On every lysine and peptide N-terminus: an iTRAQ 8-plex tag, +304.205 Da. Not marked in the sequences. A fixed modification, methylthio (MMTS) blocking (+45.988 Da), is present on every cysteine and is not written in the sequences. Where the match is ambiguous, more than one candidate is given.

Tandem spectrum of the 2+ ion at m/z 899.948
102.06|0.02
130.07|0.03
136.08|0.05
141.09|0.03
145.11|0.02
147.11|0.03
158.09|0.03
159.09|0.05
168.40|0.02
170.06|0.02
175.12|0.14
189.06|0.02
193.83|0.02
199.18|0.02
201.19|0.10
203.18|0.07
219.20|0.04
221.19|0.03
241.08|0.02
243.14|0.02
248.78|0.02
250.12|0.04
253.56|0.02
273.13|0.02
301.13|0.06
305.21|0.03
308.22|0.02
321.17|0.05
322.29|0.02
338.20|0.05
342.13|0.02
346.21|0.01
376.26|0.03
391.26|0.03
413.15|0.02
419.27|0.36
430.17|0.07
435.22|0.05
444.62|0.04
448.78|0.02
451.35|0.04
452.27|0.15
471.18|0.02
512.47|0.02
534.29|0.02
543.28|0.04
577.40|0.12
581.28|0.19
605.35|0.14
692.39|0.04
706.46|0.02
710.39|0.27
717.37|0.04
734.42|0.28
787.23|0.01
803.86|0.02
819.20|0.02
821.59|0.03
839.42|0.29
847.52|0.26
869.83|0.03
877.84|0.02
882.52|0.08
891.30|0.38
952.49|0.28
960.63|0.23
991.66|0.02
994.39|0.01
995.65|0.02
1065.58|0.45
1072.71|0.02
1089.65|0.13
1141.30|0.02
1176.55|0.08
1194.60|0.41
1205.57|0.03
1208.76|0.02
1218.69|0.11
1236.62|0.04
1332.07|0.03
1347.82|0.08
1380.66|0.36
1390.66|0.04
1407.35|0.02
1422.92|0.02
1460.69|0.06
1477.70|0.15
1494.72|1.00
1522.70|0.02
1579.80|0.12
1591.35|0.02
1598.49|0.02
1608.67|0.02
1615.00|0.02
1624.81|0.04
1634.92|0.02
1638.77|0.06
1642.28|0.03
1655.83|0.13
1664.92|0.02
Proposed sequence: NWELIEEENYR
Estimated probability: 99%
Modified residues: only the fixed ones; Chemical formula: C73[13C]7H119N20[15N]O26; Theoretical neutral mass: 1797.8840 Da; Explained intensity: 62%; Bonds covered: 10 of 10
Matched peaks: 136.08 [imm Y], 158.09 [y1-NH3], 159.09 [imm W], 175.12 [y1], 321.17 [y2-NH3], 338.20 [y2], 391.26 [a1], 419.27 [b1], 435.22 [y3-NH3], 452.27 [y3], 577.40 [a2], 581.28 [y4], 605.35 [b2], 692.39 [y5-H2O], 706.46 [a3], 710.39 [y5], 717.37 [b3-NH3], 734.42 [b3], 839.42 [y6], 847.52 [b4], 891.30 [parent-H2O++], 952.49 [y7], 960.63 [b5], 1065.58 [y8], 1089.65 [b6], 1176.55 [y9-H2O], 1194.60 [y9], 1218.69 [b7], 1347.82 [b8], 1380.66 [y10], 1624.81 [b10]

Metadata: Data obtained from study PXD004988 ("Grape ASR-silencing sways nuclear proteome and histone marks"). The analysed material came from Vitis vinifera. Nuclei isolated; sequential NaCl, H2SO4 and SDS nuclear protein extraction; trypsin digestion; iTRAQ 8-plex labelling; SCX fractionation into 8 master fractions; nano-LC C18 on LTQ-Orbitrap Velos with CID and HCD data-dependent acquisition. Recorded for this sample: strain: 41B embryogenic cell line; material: nuclei of embryogenic suspension cells; medium: half-strength MS medium with glycerol, maltose and naphthoxyacetic acid; extract: NaCl fraction (nucleosolic proteins); itraq mix: wild type (4 channels) and VvMSA-RNAi (4 channels). The protease here was trypsin. Which instrument? LTQ Orbitrap Velos. Fragment m/z values are accurate only to about 0.5.